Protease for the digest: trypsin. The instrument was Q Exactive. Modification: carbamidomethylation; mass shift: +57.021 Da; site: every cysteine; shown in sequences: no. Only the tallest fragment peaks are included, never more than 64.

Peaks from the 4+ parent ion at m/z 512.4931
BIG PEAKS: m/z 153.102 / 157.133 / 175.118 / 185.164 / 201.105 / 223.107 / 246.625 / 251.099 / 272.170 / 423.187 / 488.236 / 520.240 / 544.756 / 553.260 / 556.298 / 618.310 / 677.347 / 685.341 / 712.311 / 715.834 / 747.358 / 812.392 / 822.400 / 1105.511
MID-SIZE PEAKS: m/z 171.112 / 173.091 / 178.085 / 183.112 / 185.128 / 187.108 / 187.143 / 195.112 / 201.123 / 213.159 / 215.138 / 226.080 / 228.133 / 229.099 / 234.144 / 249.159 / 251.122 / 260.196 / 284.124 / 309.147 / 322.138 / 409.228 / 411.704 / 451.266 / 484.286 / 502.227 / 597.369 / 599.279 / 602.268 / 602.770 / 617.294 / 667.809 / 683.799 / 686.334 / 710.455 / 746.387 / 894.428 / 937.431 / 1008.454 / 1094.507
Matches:
  SYATPPPPMPADHEFHPR, 0.99
Chemical formula: C93H131N25O26S
Precursor mass error: +0.7 ppm
Share of listed intensity explained: 52%
Bonds covered: 14 of 17
Stretches of unproven order: S1-Y2, P7-M9
What each peak is: 173.091 = internal AT; 175.118 = y1; 195.112 = internal PP; 201.105 = internal PM-CO; 223.107 = a2; 229.099 = internal PM; 251.099 = b2; 272.170 = y2; 284.124 = internal PAD; 322.138 = b3; 409.228 = y3; 411.704 = y6++; 423.187 = b4; 502.227 = b5-H2O; 520.240 = b5; 553.260 = y9++; 556.298 = y4; 599.279 = b6-H2O; 617.294 = b6; 685.341 = y5; 715.834 = y12++; 822.400 = y6; 937.431 = y7; 1008.454 = y8; 1105.511 = y9